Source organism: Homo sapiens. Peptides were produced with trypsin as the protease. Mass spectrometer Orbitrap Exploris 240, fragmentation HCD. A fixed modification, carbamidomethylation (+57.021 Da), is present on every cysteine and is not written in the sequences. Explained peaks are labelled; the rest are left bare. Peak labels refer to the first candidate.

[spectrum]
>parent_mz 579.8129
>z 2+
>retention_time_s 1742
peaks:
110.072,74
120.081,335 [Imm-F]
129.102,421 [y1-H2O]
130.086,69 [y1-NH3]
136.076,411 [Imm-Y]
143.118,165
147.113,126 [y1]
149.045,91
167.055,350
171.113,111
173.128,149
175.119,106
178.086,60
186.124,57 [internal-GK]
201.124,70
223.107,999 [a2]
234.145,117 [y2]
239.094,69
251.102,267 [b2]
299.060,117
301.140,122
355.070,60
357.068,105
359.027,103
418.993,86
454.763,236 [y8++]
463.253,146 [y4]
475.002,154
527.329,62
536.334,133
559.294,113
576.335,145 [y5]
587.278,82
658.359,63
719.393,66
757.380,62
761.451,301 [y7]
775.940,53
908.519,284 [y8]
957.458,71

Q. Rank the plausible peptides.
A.
1. SYFGKLTQSK, 0.99

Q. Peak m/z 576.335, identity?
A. The peak at m/z 576.335 is y5: the last 5 residues (LTQSK), charge 1+.